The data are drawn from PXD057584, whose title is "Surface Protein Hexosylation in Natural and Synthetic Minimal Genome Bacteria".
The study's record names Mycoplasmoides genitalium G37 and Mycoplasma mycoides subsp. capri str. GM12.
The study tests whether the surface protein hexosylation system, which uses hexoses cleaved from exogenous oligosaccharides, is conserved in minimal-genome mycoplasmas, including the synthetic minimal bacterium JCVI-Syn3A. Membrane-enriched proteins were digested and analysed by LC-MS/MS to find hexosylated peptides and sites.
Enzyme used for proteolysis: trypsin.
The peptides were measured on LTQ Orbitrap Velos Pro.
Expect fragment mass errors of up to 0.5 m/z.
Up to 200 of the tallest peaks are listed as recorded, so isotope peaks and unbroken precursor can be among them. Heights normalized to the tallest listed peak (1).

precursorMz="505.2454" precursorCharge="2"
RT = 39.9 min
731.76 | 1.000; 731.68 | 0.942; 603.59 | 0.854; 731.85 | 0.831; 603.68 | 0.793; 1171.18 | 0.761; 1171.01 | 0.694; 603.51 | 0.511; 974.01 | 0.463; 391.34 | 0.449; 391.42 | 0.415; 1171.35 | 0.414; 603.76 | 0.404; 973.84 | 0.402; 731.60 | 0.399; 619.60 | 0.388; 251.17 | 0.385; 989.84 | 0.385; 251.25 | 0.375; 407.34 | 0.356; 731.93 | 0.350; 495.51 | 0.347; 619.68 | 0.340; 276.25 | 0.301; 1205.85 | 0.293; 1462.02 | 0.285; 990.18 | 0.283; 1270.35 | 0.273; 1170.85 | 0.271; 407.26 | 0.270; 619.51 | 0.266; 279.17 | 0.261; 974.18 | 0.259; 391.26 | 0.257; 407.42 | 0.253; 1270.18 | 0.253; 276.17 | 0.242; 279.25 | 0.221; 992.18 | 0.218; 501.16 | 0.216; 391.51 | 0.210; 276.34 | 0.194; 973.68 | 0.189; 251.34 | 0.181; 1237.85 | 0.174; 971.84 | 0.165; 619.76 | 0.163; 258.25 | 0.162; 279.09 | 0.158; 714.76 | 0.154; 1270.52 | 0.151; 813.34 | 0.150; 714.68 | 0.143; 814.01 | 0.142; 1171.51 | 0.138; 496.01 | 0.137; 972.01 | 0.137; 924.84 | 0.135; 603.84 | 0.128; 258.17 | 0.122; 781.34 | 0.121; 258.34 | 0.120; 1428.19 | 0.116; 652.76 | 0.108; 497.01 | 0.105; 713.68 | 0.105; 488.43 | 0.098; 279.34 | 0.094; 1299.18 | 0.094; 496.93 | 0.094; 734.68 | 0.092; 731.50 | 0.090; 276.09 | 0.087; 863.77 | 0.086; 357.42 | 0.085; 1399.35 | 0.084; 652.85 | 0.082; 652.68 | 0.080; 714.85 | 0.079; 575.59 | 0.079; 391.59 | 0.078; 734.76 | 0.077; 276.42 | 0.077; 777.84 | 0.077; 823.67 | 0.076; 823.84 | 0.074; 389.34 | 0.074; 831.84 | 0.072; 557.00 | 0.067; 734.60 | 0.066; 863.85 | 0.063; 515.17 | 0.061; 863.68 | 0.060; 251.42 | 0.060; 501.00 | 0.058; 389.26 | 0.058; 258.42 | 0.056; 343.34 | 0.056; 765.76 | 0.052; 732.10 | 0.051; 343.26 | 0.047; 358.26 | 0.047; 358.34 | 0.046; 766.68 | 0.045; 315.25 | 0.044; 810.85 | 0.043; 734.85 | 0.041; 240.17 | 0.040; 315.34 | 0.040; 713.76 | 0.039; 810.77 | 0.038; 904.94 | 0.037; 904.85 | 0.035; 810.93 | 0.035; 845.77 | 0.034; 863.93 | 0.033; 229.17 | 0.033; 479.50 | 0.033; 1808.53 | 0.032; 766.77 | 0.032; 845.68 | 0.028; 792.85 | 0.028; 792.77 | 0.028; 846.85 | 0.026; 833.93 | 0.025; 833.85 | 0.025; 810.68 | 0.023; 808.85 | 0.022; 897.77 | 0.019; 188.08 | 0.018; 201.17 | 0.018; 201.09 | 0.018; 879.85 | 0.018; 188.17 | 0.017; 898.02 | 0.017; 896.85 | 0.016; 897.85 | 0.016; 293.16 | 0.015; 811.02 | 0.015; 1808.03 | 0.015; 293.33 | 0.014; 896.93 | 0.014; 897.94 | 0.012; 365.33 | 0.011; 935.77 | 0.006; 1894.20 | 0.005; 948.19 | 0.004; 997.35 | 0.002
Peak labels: 276.25 = y2 | 391.34 = y3 | 603.59 = y5 | 731.76 = y6 | 279.17 = b2 | 407.34 = b3 | 619.60 = b5 | 734.68 = b6 | 863.77 = b7 | 258.34 = y2-H2O | 713.68 = y6-H2O | 714.68 = y6-NH3 | 389.34 = b3-H2O | 488.43 = b4-H2O | 845.77 = b7-H2O | 251.17 = a2
Proposed peptides:
* DYQVIDEK 30%
Neutral mass: 1008.476 Da